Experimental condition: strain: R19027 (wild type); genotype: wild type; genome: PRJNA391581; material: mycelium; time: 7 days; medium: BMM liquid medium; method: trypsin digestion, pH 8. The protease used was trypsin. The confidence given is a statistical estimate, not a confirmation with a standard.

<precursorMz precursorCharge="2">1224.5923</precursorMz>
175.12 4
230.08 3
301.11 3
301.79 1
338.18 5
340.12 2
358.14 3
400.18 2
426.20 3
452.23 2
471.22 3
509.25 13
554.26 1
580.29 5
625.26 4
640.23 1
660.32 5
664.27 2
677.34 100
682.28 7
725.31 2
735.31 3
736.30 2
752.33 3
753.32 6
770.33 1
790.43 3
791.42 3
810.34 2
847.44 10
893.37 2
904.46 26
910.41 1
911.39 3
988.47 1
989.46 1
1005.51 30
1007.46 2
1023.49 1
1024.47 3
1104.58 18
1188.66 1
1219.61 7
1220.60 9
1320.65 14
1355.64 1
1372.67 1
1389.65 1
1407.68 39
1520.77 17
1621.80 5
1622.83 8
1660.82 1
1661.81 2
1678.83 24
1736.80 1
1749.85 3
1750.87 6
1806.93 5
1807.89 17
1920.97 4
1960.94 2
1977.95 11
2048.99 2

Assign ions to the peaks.
y1 at 175.12, int(ND) at 230.08, int(NDA) at 301.11, y2 at 338.18, int(NDAG) at 358.14, b4 at 400.18, y3 at 452.23, b5 at 471.22, y4 at 509.25, y5 at 580.29, b7-NH3 at 625.26, y6-NH3 at 660.32, y6 at 677.34, b8-NH3 at 682.28, b9-H2O at 752.33, b9-NH3 at 753.32, b9 at 770.33, y7 at 790.43, b10-NH3 at 810.34, y8 at 847.44, y9 at 904.46, b11-H2O at 910.41, b11-NH3 at 911.39, y10-NH3 at 988.47, y10 at 1005.51, b12-H2O at 1023.49, b12-NH3 at 1024.47, y11 at 1104.58, y12 at 1219.61, y13 at 1320.65, y14 at 1407.68, y15 at 1520.77, y16 at 1621.80, y17-H2O at 1660.82, y17-NH3 at 1661.81, y17 at 1678.83, y18 at 1749.85, y20 at 1920.97, y21-NH3 at 1960.94, y21 at 1977.95, y22 at 2048.99

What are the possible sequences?
GINDAGNGAGTLSTDVTGGLPAGNYR (99%)

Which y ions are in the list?
y1, y2, y3, y4, y5, y6, y7, y8, y9, y10, y11, y12, y13, y14, y15, y16, y17, y18, y20, y21 and y22.

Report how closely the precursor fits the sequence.
Calculation gives m/z 1224.5911, hence an error of +1.0 ppm.

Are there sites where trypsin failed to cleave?
None present.

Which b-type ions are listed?
b4, b5 and b9.